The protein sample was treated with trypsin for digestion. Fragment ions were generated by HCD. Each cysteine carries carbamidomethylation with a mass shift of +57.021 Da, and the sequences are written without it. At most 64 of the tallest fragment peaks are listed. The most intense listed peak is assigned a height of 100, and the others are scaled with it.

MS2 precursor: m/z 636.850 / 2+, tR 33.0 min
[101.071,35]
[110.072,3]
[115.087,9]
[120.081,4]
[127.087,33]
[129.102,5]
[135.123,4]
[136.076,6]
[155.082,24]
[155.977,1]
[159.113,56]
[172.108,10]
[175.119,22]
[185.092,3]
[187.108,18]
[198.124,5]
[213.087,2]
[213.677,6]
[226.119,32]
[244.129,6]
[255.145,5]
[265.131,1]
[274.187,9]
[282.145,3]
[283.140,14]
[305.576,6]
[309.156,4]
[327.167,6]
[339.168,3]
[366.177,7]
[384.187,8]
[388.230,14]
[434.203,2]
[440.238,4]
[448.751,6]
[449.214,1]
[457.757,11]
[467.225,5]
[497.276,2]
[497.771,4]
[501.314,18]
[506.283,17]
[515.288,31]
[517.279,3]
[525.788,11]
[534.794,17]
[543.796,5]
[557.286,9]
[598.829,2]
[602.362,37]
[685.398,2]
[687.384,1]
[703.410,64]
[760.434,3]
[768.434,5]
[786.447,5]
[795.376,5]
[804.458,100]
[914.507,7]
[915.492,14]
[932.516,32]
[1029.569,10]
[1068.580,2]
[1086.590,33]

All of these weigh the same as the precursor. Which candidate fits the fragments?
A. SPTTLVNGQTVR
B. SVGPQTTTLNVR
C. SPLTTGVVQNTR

SVGPQTTTLNVR, option B.

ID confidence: 99%
Annotation:
101.071	imm. Q
127.087	internal-GP-CO
155.082	internal-GP
159.113	a2
175.119	y1
187.108	b2
226.119	b3-H2O
244.129	b3
274.187	y2
283.140	internal-GPQ
309.156	internal-PQT-H2O
327.167	internal-PQT
384.187	internal-GPQT
388.230	y3
457.757	y8-H2O²⁺
501.314	y4
506.283	y9-H2O²⁺
515.288	y9²⁺
534.794	y10-H2O²⁺
543.796	y10²⁺
602.362	y5
685.398	y6-H2O
703.410	y6
786.447	y7-H2O
804.458	y7
914.507	y8-H2O
915.492	y8-NH3
932.516	y8
1029.569	y9
1068.580	y10-H2O
1086.590	y10